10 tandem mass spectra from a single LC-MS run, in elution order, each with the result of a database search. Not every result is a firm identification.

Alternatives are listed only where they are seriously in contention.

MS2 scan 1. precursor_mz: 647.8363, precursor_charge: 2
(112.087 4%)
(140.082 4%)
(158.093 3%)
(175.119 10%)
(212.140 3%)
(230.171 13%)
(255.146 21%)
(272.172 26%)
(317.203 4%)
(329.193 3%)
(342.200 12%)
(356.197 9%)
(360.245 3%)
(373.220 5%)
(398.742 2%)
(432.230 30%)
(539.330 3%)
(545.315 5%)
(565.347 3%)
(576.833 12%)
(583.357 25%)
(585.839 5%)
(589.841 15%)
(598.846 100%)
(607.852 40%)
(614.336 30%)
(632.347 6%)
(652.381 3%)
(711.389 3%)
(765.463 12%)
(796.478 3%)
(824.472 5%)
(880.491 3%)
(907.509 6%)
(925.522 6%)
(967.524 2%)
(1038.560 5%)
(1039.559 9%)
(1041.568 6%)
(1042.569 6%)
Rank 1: [TMT6plex]-SDIS[Phospho]PLTPR
Conf.: 0.99
Modifications: a TMT 6/10/11-plex tag on the N-terminus and phosphorylation on S4; Share of listed intensity explained: 69%; Protein: Microtubule-associated protein 1B (Map1b, P14873); Residues whose order the peaks leave open: P5-L6
Fragment assignments:
(112.087 4%) (immonium R-NH3)
(140.082 4%) (?)
(158.093 3%) (y1-NH3)
(175.119 10%) (y1)
(212.140 3%) (?)
(230.171 13%) (cleaved tag)
(255.146 21%) (y2-NH3)
(272.172 26%) (y2)
(317.203 4%) (b1)
(329.193 3%) (?)
(342.200 12%) (?)
(356.197 9%) (y3-NH3)
(360.245 3%) (?)
(373.220 5%) (y3)
(398.742 2%) (?)
(432.230 30%) (b2)
(539.330 3%) (?)
(545.315 5%) (b3)
(565.347 3%) (y5-H2O)
(576.833 12%) (?)
(583.357 25%) (y5)
(585.839 5%) (?)
(589.841 15%) (?)
(598.846 100%) (precursor-H3PO4²⁺)
(607.852 40%) (?)
(614.336 30%) (b4-H3PO4)
(632.347 6%) (?)
(652.381 3%) (y6-H3PO4)
(711.389 3%) (b5-H3PO4)
(765.463 12%) (y7-H3PO4)
(796.478 3%) (?)
(824.472 5%) (b6-H3PO4)
(880.491 3%) (y8-H3PO4)
(907.509 6%) (?)
(925.522 6%) (b7-H3PO4)
(967.524 2%) (?)
(1038.560 5%) (?)
(1039.559 9%) (?)
(1041.568 6%) (?)
(1042.569 6%) (?)

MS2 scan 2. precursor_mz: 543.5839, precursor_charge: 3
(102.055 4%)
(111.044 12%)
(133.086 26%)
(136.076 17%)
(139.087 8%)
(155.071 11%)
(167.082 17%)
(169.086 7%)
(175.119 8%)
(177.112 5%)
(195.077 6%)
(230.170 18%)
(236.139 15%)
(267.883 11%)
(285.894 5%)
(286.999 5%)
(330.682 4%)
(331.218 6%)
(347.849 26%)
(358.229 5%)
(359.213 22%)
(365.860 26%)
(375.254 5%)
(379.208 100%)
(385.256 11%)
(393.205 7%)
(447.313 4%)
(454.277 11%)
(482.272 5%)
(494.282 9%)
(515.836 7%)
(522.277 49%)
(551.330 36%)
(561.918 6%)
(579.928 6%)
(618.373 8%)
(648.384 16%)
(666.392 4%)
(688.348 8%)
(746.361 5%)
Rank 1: [TMT6plex]-EYPS[Phospho]PPPS[Phospho]PLR
Conf.: 0.99
Modifications: a TMT 6/10/11-plex tag on the N-terminus, phosphorylation on S4 and phosphorylation on S8; Share of listed intensity explained: 39%; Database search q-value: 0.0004; Protein: Protein TANC2 (Tanc2, A2A690); Residues whose order the peaks leave open: P3-P5, P6-S8, P9-L10
Fragment assignments:
(102.055 4%) (immonium E)
(111.044 12%) (?)
(133.086 26%) (?)
(136.076 17%) (immonium Y)
(139.087 8%) (?)
(155.071 11%) (?)
(167.082 17%) (?)
(169.086 7%) (?)
(175.119 8%) (y1)
(177.112 5%) (?)
(195.077 6%) (?)
(230.170 18%) (cleaved tag)
(236.139 15%) (?)
(267.883 11%) (?)
(285.894 5%) (?)
(286.999 5%) (?)
(330.682 4%) (?)
(331.218 6%) (a1)
(347.849 26%) (?)
(358.229 5%) (?)
(359.213 22%) (b1)
(365.860 26%) (?)
(375.254 5%) (?)
(379.208 100%) (?)
(385.256 11%) (y3)
(393.205 7%) (?)
(447.313 4%) (?)
(454.277 11%) (y4-H3PO4)
(482.272 5%) (?)
(494.282 9%) (a2)
(515.836 7%) (?)
(522.277 49%) (b2)
(551.330 36%) (y5-H3PO4)
(561.918 6%) (?)
(579.928 6%) (?)
(618.373 8%) (?)
(648.384 16%) (y6-H3PO4)
(666.392 4%) (?)
(688.348 8%) (b4-H3PO4)
(746.361 5%) (y6)

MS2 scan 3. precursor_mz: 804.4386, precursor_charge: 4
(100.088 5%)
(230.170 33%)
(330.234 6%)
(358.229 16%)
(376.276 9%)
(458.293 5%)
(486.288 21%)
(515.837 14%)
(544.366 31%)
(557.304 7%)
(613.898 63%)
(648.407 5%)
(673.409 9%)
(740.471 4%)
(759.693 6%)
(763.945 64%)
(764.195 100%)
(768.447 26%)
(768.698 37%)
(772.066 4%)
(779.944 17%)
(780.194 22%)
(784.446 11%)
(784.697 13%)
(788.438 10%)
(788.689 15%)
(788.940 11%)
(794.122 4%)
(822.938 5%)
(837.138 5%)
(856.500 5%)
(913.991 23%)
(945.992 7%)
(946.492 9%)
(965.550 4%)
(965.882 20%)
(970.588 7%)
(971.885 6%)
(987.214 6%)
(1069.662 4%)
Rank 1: [TMT6plex]-QQPYQM[Oxidation]RPSLYALS[Phospho]PVK[TMT6plex]EPAK[TMT6plex]
Conf.: 0.98
Modifications: a TMT 6/10/11-plex tag on the N-terminus, oxidation on M6, phosphorylation on S14, a TMT 6/10/11-plex tag on K17 and a TMT 6/10/11-plex tag on K21; Share of listed intensity explained: 47%; Protein: Synaptopodin (Synpo, Q8CC35); Residues whose order the peaks leave open: P3-S14, P15-V16, P19-A20
Fragment assignments:
(100.088 5%) (?)
(230.170 33%) (cleaved tag)
(330.234 6%) (a1)
(358.229 16%) (b1)
(376.276 9%) (y1)
(458.293 5%) (a2)
(486.288 21%) (b2)
(515.837 14%) (y5²⁺)
(544.366 31%) (y3)
(557.304 7%) (?)
(613.898 63%) (y7²⁺)
(648.407 5%) (y8-H3PO4²⁺)
(673.409 9%) (y4)
(740.471 4%) (y10-H3PO4²⁺)
(759.693 6%) (?)
(763.945 64%) (?)
(764.195 100%) (?)
(768.447 26%) (?)
(768.698 37%) (?)
(772.066 4%) (?)
(779.944 17%) (precursor-H3PO4⁴⁺)
(780.194 22%) (precursor-H3PO4⁴⁺+i)
(784.446 11%) (?)
(784.697 13%) (?)
(788.438 10%) (precursor-CH4SO⁴⁺)
(788.689 15%) (precursor-CH4SO⁴⁺+i)
(788.940 11%) (precursor-CH4SO⁴⁺+2i)
(794.122 4%) (?)
(822.938 5%) (?)
(837.138 5%) (?)
(856.500 5%) (?)
(913.991 23%) (?)
(945.992 7%) (b14-H3PO4²⁺)
(946.492 9%) (b14-H3PO4²⁺+i)
(965.550 4%) (?)
(965.882 20%) (?)
(970.588 7%) (y14-H3PO4²⁺)
(971.885 6%) (?)
(987.214 6%) (?)
(1069.662 4%) (?)

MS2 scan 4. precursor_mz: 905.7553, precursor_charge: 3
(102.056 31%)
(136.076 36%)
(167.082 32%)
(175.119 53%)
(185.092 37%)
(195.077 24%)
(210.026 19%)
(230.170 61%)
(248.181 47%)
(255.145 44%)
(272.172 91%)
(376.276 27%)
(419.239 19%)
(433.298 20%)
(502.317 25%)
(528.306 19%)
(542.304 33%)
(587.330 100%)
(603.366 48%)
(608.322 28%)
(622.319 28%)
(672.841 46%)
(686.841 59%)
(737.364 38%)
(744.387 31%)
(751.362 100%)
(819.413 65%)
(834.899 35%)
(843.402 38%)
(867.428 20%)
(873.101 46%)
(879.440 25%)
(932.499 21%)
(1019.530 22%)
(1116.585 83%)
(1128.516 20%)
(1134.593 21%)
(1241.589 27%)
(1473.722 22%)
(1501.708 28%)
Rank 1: [TMT6plex]-ERPQLTEC[Carbamidomethyl]EEPSIYS[Phospho]PAFPR
Conf.: 0.90
Modifications: a TMT 6/10/11-plex tag on the N-terminus, carbamidomethylation on C8 and phosphorylation on S15; Share of listed intensity explained: 67%; Protein: Membrane-associated phosphatidylinositol transfer protein 1 (Pitpnm1, O35954); Residues whose order the peaks leave open: E1-E7, P11-S12, I13-S15, P16-A17
Fragment assignments:
(102.056 31%) (immonium E)
(136.076 36%) (immonium Y)
(167.082 32%) (int(PS-H2O))
(175.119 53%) (y1)
(185.092 37%) (int(PS))
(195.077 24%) (?)
(210.026 19%) (?)
(230.170 61%) (cleaved tag)
(248.181 47%) (?)
(255.145 44%) (y2-NH3)
(272.172 91%) (y2)
(376.276 27%) (?)
(419.239 19%) (y3)
(433.298 20%) (?)
(502.317 25%) (?)
(528.306 19%) (?)
(542.304 33%) (b7²⁺)
(587.330 100%) (y5)
(603.366 48%) (?)
(608.322 28%) (?)
(622.319 28%) (b8²⁺)
(672.841 46%) (?)
(686.841 59%) (b9²⁺)
(737.364 38%) (?)
(744.387 31%) (?)
(751.362 100%) (b10²⁺)
(819.413 65%) (y7-H3PO4)
(834.899 35%) (?)
(843.402 38%) (b12²⁺)
(867.428 20%) (?)
(873.101 46%) (precursor-H3PO4³⁺)
(879.440 25%) (?)
(932.499 21%) (y8-H3PO4)
(1019.530 22%) (y9-H3PO4)
(1116.585 83%) (y10-H3PO4)
(1128.516 20%) (?)
(1134.593 21%) (?)
(1241.589 27%) (?)
(1473.722 22%) (a10)
(1501.708 28%) (b10)

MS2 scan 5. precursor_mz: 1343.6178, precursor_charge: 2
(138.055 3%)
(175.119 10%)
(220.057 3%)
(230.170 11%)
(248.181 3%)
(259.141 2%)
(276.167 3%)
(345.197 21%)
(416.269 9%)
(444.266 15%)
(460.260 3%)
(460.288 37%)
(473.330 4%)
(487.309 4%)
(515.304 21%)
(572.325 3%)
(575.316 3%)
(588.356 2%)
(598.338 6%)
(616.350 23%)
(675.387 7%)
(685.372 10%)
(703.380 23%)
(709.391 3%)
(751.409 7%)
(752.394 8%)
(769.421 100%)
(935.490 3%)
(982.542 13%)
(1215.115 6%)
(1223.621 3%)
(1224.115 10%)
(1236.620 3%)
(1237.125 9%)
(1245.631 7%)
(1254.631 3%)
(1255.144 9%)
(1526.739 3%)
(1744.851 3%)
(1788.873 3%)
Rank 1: [TMT6plex]-DVATSPIS[Phospho]PTENNTT[Phospho]PPDALTR
Conf.: 0.75
Lower-ranked matches: [TMT6plex]-DVATSPIS[Phospho]PT[Phospho]ENNTTPPDALTR, probability 0.10; [TMT6plex]-DVATSPISPT[Phospho]ENNTT[Phospho]PPDALTR, probability 0.05
These differ only in where the modification sits.
Protein: Serine/threonine-protein kinase PAK 1 (Pak1, O88643)
Fragment assignments, assuming the first:
(138.055 3%) (?)
(175.119 10%) (y1)
(220.057 3%) (?)
(230.170 11%) (cleaved tag)
(248.181 3%) (?)
(259.141 2%) (y2-NH3)
(276.167 3%) (y2)
(345.197 21%) (b1)
(416.269 9%) (a2)
(444.266 15%) (b2)
(460.260 3%) (?)
(460.288 37%) (y4)
(473.330 4%) (?)
(487.309 4%) (a3)
(515.304 21%) (b3)
(572.325 3%) (?)
(575.316 3%) (y5)
(588.356 2%) (a4)
(598.338 6%) (b4-H2O)
(616.350 23%) (b4)
(675.387 7%) (a5)
(685.372 10%) (b5-H2O)
(703.380 23%) (b5)
(709.391 3%) (?)
(751.409 7%) (y7-H2O)
(752.394 8%) (y7-NH3)
(769.421 100%) (y7)
(935.490 3%) (?)
(982.542 13%) (b8-H3PO4)
(1215.115 6%) (?)
(1223.621 3%) (?)
(1224.115 10%) (?)
(1236.620 3%) (?)
(1237.125 9%) (?)
(1245.631 7%) (?)
(1254.631 3%) (?)
(1255.144 9%) (?)
(1526.739 3%) (?)
(1744.851 3%) (?)
(1788.873 3%) (?)

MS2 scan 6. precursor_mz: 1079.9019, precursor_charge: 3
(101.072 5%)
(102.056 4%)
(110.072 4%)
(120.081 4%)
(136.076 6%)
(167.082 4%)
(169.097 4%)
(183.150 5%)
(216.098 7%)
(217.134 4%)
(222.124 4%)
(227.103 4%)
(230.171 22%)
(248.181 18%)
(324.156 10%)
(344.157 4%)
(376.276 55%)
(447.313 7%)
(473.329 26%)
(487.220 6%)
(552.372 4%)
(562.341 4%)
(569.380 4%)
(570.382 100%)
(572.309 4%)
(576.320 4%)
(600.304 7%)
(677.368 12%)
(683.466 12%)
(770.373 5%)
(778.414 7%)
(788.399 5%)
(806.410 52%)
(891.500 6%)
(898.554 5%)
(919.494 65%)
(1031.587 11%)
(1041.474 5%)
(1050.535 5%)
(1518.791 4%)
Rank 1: [TMT6plex]-ASSTTELPPEYLTS[Phospho]PLSQQSQLPPK[TMT6plex]
Conf.: 0.55
Lower-ranked matches: [TMT6plex]-ASSTTELPPEYLTSPLS[Phospho]QQSQLPPK[TMT6plex], probability 0.20; [TMT6plex]-ASSTTELPPEYLT[Phospho]SPLSQQSQLPPK[TMT6plex], probability 0.05
These differ only in where the modification sits.
Protein: Hepatocyte growth factor-regulated tyrosine kinase substrate (Hgs, Q99LI8)
Fragment assignments, assuming the first:
(101.072 5%) (immonium Q)
(102.056 4%) (immonium E)
(110.072 4%) (?)
(120.081 4%) (?)
(136.076 6%) (immonium Y)
(167.082 4%) (?)
(169.097 4%) (?)
(183.150 5%) (?)
(216.098 7%) (int(SQ))
(217.134 4%) (?)
(222.124 4%) (?)
(227.103 4%) (int(PE))
(230.171 22%) (cleaved tag)
(248.181 18%) (?)
(324.156 10%) (int(PPE))
(344.157 4%) (int(SQQ))
(376.276 55%) (y1)
(447.313 7%) (?)
(473.329 26%) (y2)
(487.220 6%) (int(PPEY))
(552.372 4%) (y3-H2O)
(562.341 4%) (?)
(569.380 4%) (?)
(570.382 100%) (y3)
(572.309 4%) (?)
(576.320 4%) (b4)
(600.304 7%) (int(PPEYL))
(677.368 12%) (b5)
(683.466 12%) (y4)
(770.373 5%) (?)
(778.414 7%) (a6)
(788.399 5%) (b6-H2O)
(806.410 52%) (b6)
(891.500 6%) (a7)
(898.554 5%) (y6)
(919.494 65%) (b7)
(1031.587 11%) (?)
(1041.474 5%) (?)
(1050.535 5%) (?)
(1518.791 4%) (b12)

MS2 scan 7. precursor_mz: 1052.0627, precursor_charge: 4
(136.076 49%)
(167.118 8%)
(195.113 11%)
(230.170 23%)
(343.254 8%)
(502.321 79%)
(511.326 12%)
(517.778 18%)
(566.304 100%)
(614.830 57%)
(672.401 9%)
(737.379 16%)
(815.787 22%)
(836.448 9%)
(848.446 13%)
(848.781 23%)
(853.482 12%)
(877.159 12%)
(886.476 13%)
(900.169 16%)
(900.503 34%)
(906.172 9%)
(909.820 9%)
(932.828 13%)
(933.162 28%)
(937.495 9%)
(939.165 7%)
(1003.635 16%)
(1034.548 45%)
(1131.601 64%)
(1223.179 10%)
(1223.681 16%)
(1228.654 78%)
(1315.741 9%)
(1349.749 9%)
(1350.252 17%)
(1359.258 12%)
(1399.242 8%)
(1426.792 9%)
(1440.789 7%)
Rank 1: [TMT6plex]-ISK[TMT6plex]FS[Phospho]PIEEAK[TMT6plex]DVESDLASYPPPTVSSSLTSR
Conf.: 0.75
Lower-ranked matches: [TMT6plex]-IS[Phospho]K[TMT6plex]FSPIEEAK[TMT6plex]DVESDLASYPPPTVSSSLTSR, probability 0.15
These differ only in where the modification sits.
Protein: Protein bassoon (Bsn, O88737)
Fragment assignments, assuming the first:
(136.076 49%) (immonium Y)
(167.118 8%) (int(PP-CO))
(195.113 11%) (int(PP))
(230.170 23%) (cleaved tag)
(343.254 8%) (b1)
(502.321 79%) (b5-H3PO4²⁺)
(511.326 12%) (?)
(517.778 18%) (y10²⁺)
(566.304 100%) (y11²⁺)
(614.830 57%) (y12²⁺)
(672.401 9%) (?)
(737.379 16%) (y7)
(815.787 22%) (?)
(836.448 9%) (y8)
(848.446 13%) (b16³⁺)
(848.781 23%) (b16³⁺+i)
(853.482 12%) (?)
(877.159 12%) (?)
(886.476 13%) (?)
(900.169 16%) (?)
(900.503 34%) (?)
(906.172 9%) (?)
(909.820 9%) (b18³⁺)
(932.828 13%) (?)
(933.162 28%) (?)
(937.495 9%) (y9)
(939.165 7%) (?)
(1003.635 16%) (b5-H3PO4)
(1034.548 45%) (y10)
(1131.601 64%) (y11)
(1223.179 10%) (b16-H3PO4²⁺)
(1223.681 16%) (b16-H3PO4²⁺+i)
(1228.654 78%) (y12)
(1315.741 9%) (?)
(1349.749 9%) (?)
(1350.252 17%) (?)
(1359.258 12%) (?)
(1399.242 8%) (b19-NH3²⁺)
(1426.792 9%) (?)
(1440.789 7%) (b8)

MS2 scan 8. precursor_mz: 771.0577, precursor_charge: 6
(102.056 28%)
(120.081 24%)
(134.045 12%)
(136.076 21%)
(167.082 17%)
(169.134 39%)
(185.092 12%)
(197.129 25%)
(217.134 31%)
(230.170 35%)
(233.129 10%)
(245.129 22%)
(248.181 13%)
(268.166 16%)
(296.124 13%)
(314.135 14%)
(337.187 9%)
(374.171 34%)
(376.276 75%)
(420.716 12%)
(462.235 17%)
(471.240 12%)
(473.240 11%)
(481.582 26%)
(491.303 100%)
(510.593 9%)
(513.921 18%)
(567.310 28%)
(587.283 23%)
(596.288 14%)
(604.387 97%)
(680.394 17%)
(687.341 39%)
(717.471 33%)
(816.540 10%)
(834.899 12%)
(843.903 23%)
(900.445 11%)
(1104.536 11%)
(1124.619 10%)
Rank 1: [TMT6plex]-AEHIC[Carbamidomethyl]TYSLS[Phospho]PSELPVASVEK[TMT6plex]DSPES[Phospho]PFEVIIDK[TMT6plex]
Conf.: 0.30
Lower-ranked matches: [TMT6plex]-AEHIC[Carbamidomethyl]TYSLS[Phospho]PSELPVASVEK[TMT6plex]DS[Phospho]PESPFEVIIDK[TMT6plex], probability 0.30; [TMT6plex]-AEHIC[Carbamidomethyl]TYS[Phospho]LSPSELPVASVEK[TMT6plex]DSPES[Phospho]PFEVIIDK[TMT6plex], probability 0.05; [TMT6plex]-AEHIC[Carbamidomethyl]TYSLS[Phospho]PSELPVAS[Phospho]VEK[TMT6plex]DSPESPFEVIIDK[TMT6plex], probability 0.05
These differ only in where the modification sits.
Fragment assignments, assuming the first:
(102.056 28%) (immonium E)
(120.081 24%) (immonium F)
(134.045 12%) (?)
(136.076 21%) (immonium Y)
(167.082 17%) (int(PS-H2O))
(169.134 39%) (int(PV-CO))
(185.092 12%) (int(PS))
(197.129 25%) (int(PV))
(217.134 31%) (int(PF-CO))
(230.170 35%) (cleaved tag)
(233.129 10%) (?)
(245.129 22%) (int(PF))
(248.181 13%) (?)
(268.166 16%) (int(PVA))
(296.124 13%) (int(PSE-H2O))
(314.135 14%) (int(PSE))
(337.187 9%) (?)
(374.171 34%) (int(PFE))
(376.276 75%) (y1)
(420.716 12%) (b5²⁺)
(462.235 17%) (b6-H2O²⁺)
(471.240 12%) (b6²⁺)
(473.240 11%) (int(PFEV))
(481.582 26%) (?)
(491.303 100%) (y2)
(510.593 9%) (?)
(513.921 18%) (?)
(567.310 28%) (b3)
(587.283 23%) (b8-H2O²⁺)
(596.288 14%) (b8²⁺)
(604.387 97%) (y3)
(680.394 17%) (b4)
(687.341 39%) (b10-H3PO4²⁺)
(717.471 33%) (y4)
(816.540 10%) (y5)
(834.899 12%) (?)
(843.903 23%) (b13-H3PO4²⁺)
(900.445 11%) (b14-H3PO4²⁺)
(1104.536 11%) (b7)
(1124.619 10%) (?)

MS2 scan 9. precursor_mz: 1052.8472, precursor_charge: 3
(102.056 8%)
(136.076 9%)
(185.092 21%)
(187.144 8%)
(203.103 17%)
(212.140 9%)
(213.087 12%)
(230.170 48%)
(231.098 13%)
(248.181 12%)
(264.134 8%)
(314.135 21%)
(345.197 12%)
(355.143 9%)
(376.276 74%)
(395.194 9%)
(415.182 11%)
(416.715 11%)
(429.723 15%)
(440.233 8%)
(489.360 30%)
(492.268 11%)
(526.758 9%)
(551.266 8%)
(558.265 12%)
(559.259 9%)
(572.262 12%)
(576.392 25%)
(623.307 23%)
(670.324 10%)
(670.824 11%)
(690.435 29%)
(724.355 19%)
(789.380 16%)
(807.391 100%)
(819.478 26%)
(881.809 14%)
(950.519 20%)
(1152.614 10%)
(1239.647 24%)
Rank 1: [TMT6plex]-DFMTT[Phospho]PPC[Carbamidomethyl]ITTETISTTMENSLK[TMT6plex]
Conf.: 0.85
Modifications: a TMT 6/10/11-plex tag on the N-terminus, phosphorylation on T5, carbamidomethylation on C8 and a TMT 6/10/11-plex tag on K23; Share of listed intensity explained: 72%; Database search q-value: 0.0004; Protein: Band 4.1-like protein 1 (Epb41l1, Q9Z2H5); Residues whose order the peaks leave open: T5-I14
Fragment assignments:
(102.056 8%) (immonium E)
(136.076 9%) (?)
(185.092 21%) (int(TT-H2O))
(187.144 8%) (?)
(203.103 17%) (int(TT))
(212.140 9%) (?)
(213.087 12%) (int(TE-H2O))
(230.170 48%) (cleaved tag)
(231.098 13%) (int(TE))
(248.181 12%) (?)
(264.134 8%) (?)
(314.135 21%) (?)
(345.197 12%) (b1)
(355.143 9%) (int(PPC[Carbamidomethyl]))
(376.276 74%) (y1)
(395.194 9%) (?)
(415.182 11%) (?)
(416.715 11%) (?)
(429.723 15%) (?)
(440.233 8%) (?)
(489.360 30%) (y2)
(492.268 11%) (b2)
(526.758 9%) (?)
(551.266 8%) (?)
(558.265 12%) (?)
(559.259 9%) (?)
(572.262 12%) (?)
(576.392 25%) (y3)
(623.307 23%) (b3)
(670.324 10%) (int(PPC[Carbamidomethyl]ITT))
(670.824 11%) (?)
(690.435 29%) (y4)
(724.355 19%) (b4)
(789.380 16%) (?)
(807.391 100%) (b5-H3PO4)
(819.478 26%) (y5)
(881.809 14%) (?)
(950.519 20%) (y6)
(1152.614 10%) (y8)
(1239.647 24%) (y9)

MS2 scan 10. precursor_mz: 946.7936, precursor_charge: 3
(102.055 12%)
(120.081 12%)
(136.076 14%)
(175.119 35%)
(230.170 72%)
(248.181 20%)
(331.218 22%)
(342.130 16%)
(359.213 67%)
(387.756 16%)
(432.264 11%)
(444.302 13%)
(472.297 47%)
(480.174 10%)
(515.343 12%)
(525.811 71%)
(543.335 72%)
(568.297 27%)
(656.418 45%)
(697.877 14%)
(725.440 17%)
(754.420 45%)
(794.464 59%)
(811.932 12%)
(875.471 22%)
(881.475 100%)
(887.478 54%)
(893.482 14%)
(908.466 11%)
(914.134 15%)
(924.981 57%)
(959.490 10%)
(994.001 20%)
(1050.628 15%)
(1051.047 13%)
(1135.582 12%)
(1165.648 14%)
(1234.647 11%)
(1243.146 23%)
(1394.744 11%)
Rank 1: [TMT6plex]-ELALS[Phospho]S[Phospho]PEDLTQDFEELK[TMT6plex]R
Conf.: 0.99
Modifications: a TMT 6/10/11-plex tag on the N-terminus, phosphorylation on S5, phosphorylation on S6 and a TMT 6/10/11-plex tag on K18; Share of listed intensity explained: 62%; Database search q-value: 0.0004; Protein: Microtubule-associated protein 1A (Map1a, Q9QYR6); Residues whose order the peaks leave open: P7-E8, T11-Q12, F14-E15, E16-K18
Fragment assignments:
(102.055 12%) (immonium E)
(120.081 12%) (immonium F)
(136.076 14%) (?)
(175.119 35%) (y1)
(230.170 72%) (cleaved tag)
(248.181 20%) (?)
(331.218 22%) (a1)
(342.130 16%) (int(PED))
(359.213 67%) (b1)
(387.756 16%) (y4²⁺)
(432.264 11%) (?)
(444.302 13%) (a2)
(472.297 47%) (b2)
(480.174 10%) (?)
(515.343 12%) (a3)
(525.811 71%) (y6²⁺)
(543.335 72%) (b3)
(568.297 27%) (?)
(656.418 45%) (b4)
(697.877 14%) (y9²⁺)
(725.440 17%) (b5-H3PO4)
(754.420 45%) (y10²⁺)
(794.464 59%) (?)
(811.932 12%) (y11²⁺)
(875.471 22%) (?)
(881.475 100%) (?)
(887.478 54%) (?)
(893.482 14%) (?)
(908.466 11%) (?)
(914.134 15%) (precursor-H3PO4³⁺)
(924.981 57%) (y13²⁺)
(959.490 10%) (y14-H3PO4²⁺)
(994.001 20%) (?)
(1050.628 15%) (?)
(1051.047 13%) (?)
(1135.582 12%) (?)
(1165.648 14%) (y7)
(1234.647 11%) (?)
(1243.146 23%) (?)
(1394.744 11%) (y9)

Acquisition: This sample is of Mus musculus origin. Conditions of this sample: method: TMT labelled, phosphopeptide enrichment, LC-MS/MS. Proteins were cut into peptides with trypsin. Fragmentation = HCD.